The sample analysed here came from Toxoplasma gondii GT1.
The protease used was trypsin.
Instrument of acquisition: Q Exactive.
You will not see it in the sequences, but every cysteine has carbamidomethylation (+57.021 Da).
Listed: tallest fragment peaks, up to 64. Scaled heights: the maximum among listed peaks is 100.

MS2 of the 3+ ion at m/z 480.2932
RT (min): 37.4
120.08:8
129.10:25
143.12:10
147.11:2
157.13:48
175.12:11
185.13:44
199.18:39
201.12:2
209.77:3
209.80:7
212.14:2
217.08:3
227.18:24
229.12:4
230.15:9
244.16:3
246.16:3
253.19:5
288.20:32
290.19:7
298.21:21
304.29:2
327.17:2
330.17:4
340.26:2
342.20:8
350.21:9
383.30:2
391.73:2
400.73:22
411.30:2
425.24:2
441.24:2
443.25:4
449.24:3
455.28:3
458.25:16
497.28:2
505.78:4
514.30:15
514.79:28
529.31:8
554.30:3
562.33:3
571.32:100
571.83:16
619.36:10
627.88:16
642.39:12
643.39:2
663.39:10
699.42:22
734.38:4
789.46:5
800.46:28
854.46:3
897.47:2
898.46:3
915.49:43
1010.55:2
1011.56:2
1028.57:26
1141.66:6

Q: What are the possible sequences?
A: LAILLDTKGPEIR, confident, 99%

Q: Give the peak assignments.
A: y1 (175.12) | y2 (288.20) | y4 (514.30) | y5 (571.32) | y6 (699.42) | y6^2 (350.21) | y7 (800.46) | y7^2 (400.73) | y8 (915.49) | y8^2 (458.25) | y9 (1028.57) | y9^2 (514.79) | y10 (1141.66) | y11^2 (627.88) | y12^2 (663.39) | b2 (185.13) | b3 (298.21) | b4 (411.30) | y4-NH3 (497.28) | y5-NH3 (554.30) | y7-H2O^2 (391.73) | y8-H2O (897.47) | y8-NH3 (898.46) | y8-H2O^2 (449.24) | y9-NH3 (1011.56) | y9-H2O^2 (505.78) | y10-H2O^2 (562.33) | y11-NH3^2 (619.36) | a2 (157.13) | a4 (383.30) | internal IL-CO (199.18) | internal LD-CO (201.12) | internal TK-H2O (212.14) | internal DT (217.08) | internal IL (227.18) | internal LD (229.12) | internal TK (230.15) | internal LDT (330.17) | internal ILL (340.26) | internal LLD (342.20) | internal LLDT (443.25) | internal ILLD (455.28)

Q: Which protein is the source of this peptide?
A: Pyruvate kinase (TGGT1_256760, A0A125YPV3), residues 116 to 128.

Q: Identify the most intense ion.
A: The peak at m/z 571.32 is y5: the last 5 residues (GPEIR), charge 1+.